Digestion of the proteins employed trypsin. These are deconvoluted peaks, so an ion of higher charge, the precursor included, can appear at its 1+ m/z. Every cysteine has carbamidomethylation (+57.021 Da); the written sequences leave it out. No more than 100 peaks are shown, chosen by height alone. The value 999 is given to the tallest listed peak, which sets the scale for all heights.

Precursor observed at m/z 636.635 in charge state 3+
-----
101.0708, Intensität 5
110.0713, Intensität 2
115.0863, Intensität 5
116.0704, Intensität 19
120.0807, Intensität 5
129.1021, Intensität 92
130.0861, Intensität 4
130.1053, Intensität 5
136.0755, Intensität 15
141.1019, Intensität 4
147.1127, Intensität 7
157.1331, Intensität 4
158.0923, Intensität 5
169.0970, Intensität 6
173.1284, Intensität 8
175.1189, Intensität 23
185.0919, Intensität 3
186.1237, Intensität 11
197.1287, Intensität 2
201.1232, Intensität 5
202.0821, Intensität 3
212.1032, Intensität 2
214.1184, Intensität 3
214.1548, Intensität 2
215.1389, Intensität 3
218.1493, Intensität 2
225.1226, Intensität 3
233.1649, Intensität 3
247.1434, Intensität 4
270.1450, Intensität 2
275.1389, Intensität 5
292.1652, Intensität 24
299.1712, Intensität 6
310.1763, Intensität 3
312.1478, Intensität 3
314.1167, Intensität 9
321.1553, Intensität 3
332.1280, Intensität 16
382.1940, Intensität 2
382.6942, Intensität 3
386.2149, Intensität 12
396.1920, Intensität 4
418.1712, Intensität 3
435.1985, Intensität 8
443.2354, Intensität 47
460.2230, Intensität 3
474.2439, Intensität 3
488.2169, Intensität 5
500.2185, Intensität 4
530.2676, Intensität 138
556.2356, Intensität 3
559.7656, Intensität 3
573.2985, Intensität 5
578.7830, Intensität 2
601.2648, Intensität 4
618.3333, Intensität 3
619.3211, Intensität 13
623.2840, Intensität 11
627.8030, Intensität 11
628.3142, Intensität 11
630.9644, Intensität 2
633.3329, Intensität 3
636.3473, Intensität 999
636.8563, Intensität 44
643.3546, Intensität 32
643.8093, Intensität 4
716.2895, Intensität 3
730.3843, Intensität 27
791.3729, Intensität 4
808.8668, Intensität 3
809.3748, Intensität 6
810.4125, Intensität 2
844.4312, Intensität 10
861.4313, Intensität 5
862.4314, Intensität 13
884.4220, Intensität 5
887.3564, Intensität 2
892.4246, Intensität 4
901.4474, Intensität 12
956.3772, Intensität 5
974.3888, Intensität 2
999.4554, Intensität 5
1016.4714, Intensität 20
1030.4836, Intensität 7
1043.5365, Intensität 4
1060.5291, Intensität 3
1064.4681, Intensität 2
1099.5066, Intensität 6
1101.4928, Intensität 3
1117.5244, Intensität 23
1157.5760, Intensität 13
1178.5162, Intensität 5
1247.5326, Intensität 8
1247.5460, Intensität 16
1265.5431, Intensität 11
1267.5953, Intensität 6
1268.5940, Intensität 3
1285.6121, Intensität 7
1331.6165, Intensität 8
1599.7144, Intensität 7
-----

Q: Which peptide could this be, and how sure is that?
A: YKPSM[+15.9949]PATN[+0.9840]GNSLSGPNR - strong, 95%

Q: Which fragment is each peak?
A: y5+ (530.2676), y4+ (443.2354), y6+ (643.3546), y7+ (730.3843), b2+ (292.1652), y11+ (1117.5244), y1+ (175.1189), y10+ (1016.4714), internal PSM[+15.9949] (332.1280), Imm-Y (136.0755), y3+ (386.2149), y9+ (901.4474), b5+ (623.2840), b12+ (1265.5431), y8+ (844.4312), internal PSM[+15.9949]-H2O (314.1167), internal SL-CO (173.1284), b12-H2O+ (1247.5326), y13+ (1285.6121), y16-NH3+ (1599.7144), y13-H2O+ (1267.5953), internal PA (169.0970), y11-H2O+ (1099.5066), internal SL (201.1232), b11+ (1178.5162), b2-NH3+ (275.1389), y1-NH3+ (158.0923), y9-NH3+ (884.4220), y10-NH3+ (999.4554), b8+ (892.4246), internal PSM[+15.9949]PAT (601.2648), internal PA-CO (141.1019), b7++ (396.1920), internal PSM[+15.9949]PA (500.2185), b7+ (791.3729), internal PATN[+0.9840]GN (556.2356), b5++ (312.1478), internal KPSM[+15.9949] (460.2230), y13-H2O+ 13C (1268.5940), internal NS (202.0821), y16++ (808.8668), internal PS (185.0919), parent-NH3+++ (630.9644), internal PAT (270.1450), b10+ (1064.4681), internal PN (212.1032)

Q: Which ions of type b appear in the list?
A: b2, b5, b7, b8, b10, b11 and b12.

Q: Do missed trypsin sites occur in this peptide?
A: None present.

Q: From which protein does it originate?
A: Zinc finger CCCH domain-containing protein 17-like (LOC104239017, A0A1U7XY26, Nicotiana sylvestris), residues 227 to 244.

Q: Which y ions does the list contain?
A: y1, y3, y4, y5, y6, y7, y8, y9, y10, y11, y13 and y16.